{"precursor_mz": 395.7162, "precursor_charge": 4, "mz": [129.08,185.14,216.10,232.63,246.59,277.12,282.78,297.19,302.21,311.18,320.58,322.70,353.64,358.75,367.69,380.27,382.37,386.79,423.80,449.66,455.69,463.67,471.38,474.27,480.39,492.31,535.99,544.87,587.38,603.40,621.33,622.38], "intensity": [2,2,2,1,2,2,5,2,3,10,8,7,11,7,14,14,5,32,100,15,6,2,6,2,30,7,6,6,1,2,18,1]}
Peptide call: SKFEELSDSLIRR [near certain]
PTMs: none
Formula: C68H114N20O23
Monoisotopic mass: 1578.8366 Da
Mass error: -0.6 ppm
Intensity explained: 68%
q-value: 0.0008
Protein match: Chaperone protein DnaK (dnaK, A6QHC3)
Taxon: Staphylococcus aureus
Residues the ladder does not order: S1-K2, F3-E4, S9-R13
Interpreted peaks:
* 216.10 = b2
* 311.18 = b5²⁺
* 322.70 = y5²⁺
* 367.69 = b6²⁺
* 380.27 = y6²⁺
* 423.80 = y7²⁺
* 449.66 = y11-H2O³⁺
* 480.39 = y8²⁺
* 492.31 = b4
* 544.87 = y9²⁺
* 603.40 = b5-H2O
* 621.33 = b5
* 622.38 = b5 iso1

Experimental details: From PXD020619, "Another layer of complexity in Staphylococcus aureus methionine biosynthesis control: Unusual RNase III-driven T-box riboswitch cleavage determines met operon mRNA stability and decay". Taxonomy: Staphylococcus aureus subsp. aureus str. Newman. Sample conditions: strain: Newman; material: cells; medium: chemically defined medium without methionine; treatment: methionine addition after methionine deprivation; dose: 10 mM methionine. Proteins were subjected to digestion with trypsin. MS2 resolution: low (0.5 m/z tolerance).